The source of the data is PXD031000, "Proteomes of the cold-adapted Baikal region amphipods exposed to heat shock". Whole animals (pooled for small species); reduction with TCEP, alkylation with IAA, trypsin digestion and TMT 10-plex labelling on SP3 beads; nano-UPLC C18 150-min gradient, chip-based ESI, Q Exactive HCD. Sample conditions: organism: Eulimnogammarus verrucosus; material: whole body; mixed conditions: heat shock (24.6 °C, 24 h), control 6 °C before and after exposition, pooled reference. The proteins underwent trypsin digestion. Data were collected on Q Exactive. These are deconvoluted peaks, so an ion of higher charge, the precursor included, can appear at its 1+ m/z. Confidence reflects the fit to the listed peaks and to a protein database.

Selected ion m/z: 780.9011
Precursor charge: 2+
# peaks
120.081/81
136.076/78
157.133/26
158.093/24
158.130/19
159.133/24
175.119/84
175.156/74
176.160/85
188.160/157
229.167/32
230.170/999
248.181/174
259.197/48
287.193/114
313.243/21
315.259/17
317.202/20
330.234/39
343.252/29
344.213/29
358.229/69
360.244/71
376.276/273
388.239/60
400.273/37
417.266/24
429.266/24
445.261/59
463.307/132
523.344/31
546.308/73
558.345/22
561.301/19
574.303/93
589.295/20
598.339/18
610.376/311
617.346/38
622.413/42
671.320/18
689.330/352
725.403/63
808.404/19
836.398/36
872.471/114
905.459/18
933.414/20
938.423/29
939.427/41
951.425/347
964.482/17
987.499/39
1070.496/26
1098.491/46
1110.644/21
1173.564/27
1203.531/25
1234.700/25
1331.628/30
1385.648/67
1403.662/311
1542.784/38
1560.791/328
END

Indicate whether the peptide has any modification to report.
Yep: a TMT 6/10/11-plex tag on the N-terminus and a TMT 6/10/11-plex tag on K10.

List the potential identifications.
[TMT6plex]-GTGEDFDFSK[TMT6plex] (0.99)

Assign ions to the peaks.
120.081 = immonium F, 230.170 = intact tag, 259.197 = a1, 287.193 = b1, 360.244 = a2, 376.276 = y1, 388.239 = b2, 417.266 = a3, 445.261 = b3, 463.307 = y2, 546.308 = a4, 574.303 = b4, 610.376 = y3, 671.320 = b5-H2O, 689.330 = b5, 725.403 = y4, 808.404 = a6, 836.398 = b6, 872.471 = y5, 933.414 = b7-H2O, 951.425 = b7, 987.499 = y6, 1070.496 = a8, 1098.491 = b8, 1173.564 = y8, 1560.791 = precursor

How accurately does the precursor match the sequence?
That is an error of +0.2 ppm, since the calculated m/z is 780.9009.

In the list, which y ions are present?
y1, y2, y3, y4, y5, y6 and y8.